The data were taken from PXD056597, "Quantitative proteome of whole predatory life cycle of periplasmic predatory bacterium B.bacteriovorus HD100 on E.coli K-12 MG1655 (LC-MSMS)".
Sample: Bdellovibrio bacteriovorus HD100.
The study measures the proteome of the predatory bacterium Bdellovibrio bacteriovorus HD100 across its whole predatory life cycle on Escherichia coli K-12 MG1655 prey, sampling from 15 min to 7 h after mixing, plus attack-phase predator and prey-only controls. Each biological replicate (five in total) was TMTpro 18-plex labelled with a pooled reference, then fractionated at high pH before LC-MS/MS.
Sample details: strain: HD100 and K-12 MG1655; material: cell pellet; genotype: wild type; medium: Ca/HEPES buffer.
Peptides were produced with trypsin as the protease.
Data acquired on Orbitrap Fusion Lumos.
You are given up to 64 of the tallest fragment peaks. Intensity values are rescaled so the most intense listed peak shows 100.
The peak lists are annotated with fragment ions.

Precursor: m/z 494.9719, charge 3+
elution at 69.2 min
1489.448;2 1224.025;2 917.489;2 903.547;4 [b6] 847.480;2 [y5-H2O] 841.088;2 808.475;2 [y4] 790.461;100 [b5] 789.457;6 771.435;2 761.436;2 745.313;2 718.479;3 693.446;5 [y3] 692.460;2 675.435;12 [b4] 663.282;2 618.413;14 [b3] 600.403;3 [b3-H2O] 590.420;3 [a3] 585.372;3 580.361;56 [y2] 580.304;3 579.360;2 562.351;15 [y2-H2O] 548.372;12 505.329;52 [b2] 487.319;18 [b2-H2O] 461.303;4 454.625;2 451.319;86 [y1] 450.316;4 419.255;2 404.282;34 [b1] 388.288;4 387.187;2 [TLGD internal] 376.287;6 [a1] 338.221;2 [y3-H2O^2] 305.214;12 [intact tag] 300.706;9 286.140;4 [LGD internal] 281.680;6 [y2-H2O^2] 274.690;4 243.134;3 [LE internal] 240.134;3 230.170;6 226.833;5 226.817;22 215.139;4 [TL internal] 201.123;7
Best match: (tmtpro)-VTLGDLEK(tmtpro) (prob. 99%)
Elemental formula: C54[13C]14H117N11[15N]4O20
Theoretical neutral mass: 1481.8950 Da
Precursor mass error: -0.8 ppm
Explained intensity: 79%
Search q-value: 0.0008
Protein: Carbohydrate kinase, PfkB family (pfkB, Q6MPV6)
Organism: Bdellovibrio bacteriovorus
Neutral mass: 1481.894 Da
Residues whose order the peaks leave open: none